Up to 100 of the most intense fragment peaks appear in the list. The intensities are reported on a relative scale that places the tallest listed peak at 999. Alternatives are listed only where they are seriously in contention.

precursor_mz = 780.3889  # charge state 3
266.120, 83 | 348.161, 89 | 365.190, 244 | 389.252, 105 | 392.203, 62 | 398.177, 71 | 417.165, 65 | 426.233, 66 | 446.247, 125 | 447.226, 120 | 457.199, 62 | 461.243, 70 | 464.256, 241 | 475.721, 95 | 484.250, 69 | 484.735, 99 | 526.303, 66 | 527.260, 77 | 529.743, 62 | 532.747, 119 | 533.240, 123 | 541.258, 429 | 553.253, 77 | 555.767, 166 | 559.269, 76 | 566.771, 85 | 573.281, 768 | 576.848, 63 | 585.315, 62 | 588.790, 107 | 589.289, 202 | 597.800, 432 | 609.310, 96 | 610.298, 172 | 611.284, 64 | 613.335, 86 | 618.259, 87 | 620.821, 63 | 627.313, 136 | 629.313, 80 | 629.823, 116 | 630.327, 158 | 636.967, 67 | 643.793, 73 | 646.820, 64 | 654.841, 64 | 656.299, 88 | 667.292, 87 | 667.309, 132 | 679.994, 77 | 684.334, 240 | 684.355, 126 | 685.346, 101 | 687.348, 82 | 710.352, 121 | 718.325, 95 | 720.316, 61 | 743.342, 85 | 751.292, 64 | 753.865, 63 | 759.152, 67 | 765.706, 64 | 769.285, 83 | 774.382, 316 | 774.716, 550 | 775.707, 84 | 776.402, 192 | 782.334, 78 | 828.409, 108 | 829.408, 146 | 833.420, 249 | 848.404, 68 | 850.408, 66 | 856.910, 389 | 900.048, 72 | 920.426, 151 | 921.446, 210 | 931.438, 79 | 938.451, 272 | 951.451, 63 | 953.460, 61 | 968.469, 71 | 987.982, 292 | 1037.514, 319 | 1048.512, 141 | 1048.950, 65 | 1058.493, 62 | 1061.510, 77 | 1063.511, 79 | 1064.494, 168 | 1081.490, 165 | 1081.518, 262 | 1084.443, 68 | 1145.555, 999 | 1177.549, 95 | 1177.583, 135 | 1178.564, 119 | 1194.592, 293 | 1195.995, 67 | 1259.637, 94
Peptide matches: {"QHVVYGPWNLPQSGYSHLTR": "99%"}
Elemental formula: C107H155N31O29
Monoisotopic mass: 2338.1607 Da
Explained intensity: 67%
Bond coverage: 14 of 19
Peaks accounted for: 266.120 -> b2, 348.161 -> b3-NH3, 365.190 -> b3, 389.252 -> y3, 398.177 -> int PWN, 426.233 -> int LPQS, 446.247 -> b4-H2O, 447.226 -> b4-NH3, 464.256 -> b4, 475.721 -> b8-NH3(2+), 526.303 -> y4, 532.747 -> b9-NH3(2+), 541.258 -> b9(2+), 573.281 -> y10(2+), 588.790 -> b10-H2O(2+), 589.289 -> b10-NH3(2+), 597.800 -> b10(2+), 609.310 -> b5-H2O, 610.298 -> b5-NH3, 613.335 -> y5, 620.821 -> y11-H2O(2+), 627.313 -> b5, 629.823 -> y11(2+), 630.327 -> y11(2+) 13C, 667.309 -> b6-NH3, 684.334 -> b6, 710.352 -> b12(2+), 753.865 -> b13(2+), 774.382 -> precursor-H2O(3+), 774.716 -> precursor-NH3(3+), 776.402 -> y6, 828.409 -> y14(2+), 833.420 -> y7, 848.404 -> y15-NH3(2+), 856.910 -> y15(2+), 938.451 -> y16(2+), 987.982 -> y17(2+), 1037.514 -> y18(2+), 1048.512 -> y9, 1063.511 -> b9-H2O, 1064.494 -> b9-NH3, 1081.518 -> b9, 1145.555 -> y10, 1177.549 -> b10-NH3, 1194.592 -> b10

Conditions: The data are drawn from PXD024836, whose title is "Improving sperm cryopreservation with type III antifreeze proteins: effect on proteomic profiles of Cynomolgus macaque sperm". Sample conditions: organism: Macaca fascicularis; material: sperm. Digestion of the proteins employed trypsin. The data come from timsTOF Pro.